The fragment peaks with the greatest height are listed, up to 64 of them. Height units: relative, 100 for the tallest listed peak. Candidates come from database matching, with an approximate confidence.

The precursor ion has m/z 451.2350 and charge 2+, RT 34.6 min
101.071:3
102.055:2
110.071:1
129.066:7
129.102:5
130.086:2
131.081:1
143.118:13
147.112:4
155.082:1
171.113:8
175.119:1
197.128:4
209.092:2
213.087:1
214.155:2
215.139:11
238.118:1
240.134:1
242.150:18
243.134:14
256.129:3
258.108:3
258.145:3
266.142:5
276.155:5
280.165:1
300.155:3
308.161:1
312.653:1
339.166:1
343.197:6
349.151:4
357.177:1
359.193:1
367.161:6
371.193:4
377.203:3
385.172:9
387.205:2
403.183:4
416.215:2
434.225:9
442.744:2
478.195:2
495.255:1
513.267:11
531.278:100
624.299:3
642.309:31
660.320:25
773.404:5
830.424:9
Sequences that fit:
1) AGIEPGTEK (confidence 99%)
Modified residues: none | Molecular formula: C38H64N10O15 | Calculated mass: 900.4553 Da | Mass error: +0.2 ppm | Explained intensity: 89% | Measured neutral mass: 900.455 Da | Order not fixed by the main ion series: none
Peaks accounted for: 101.071 a2+ | 102.055 E immonium | 129.066 b2+ | 129.102 y1-H2O+ | 130.086 y1-NH3+ | 143.118 internal GI-CO | 147.112 y1+ | 155.082 internal PG | 171.113 internal GI | 214.155 a3+ | 215.139 internal IE-CO | 238.118 internal PGT-H2O | 242.150 b3+ | 243.134 internal IE | 256.129 internal PGT | 258.145 y2-H2O+ | 266.142 y5++ | 276.155 y2+ | 300.155 internal GIE | 343.197 a4+ | 359.193 y3-H2O+ | 371.193 b4+ | 377.203 y3+ | 385.172 internal EPGT | 387.205 y7++ | 416.215 y4-H2O+ | 434.225 y4+ | 513.267 y5-H2O+ | 531.278 y5+ | 642.309 y6-H2O+ | 660.320 y6+ | 773.404 y7+ | 830.424 y8+

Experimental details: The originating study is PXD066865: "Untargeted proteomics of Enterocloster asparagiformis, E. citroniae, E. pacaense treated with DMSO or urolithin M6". The sample: material: cell lysate; treatment: vehicle (DMSO); time: 4 h. The protein sample was treated with trypsin for digestion. The peptides were measured on Orbitrap Fusion.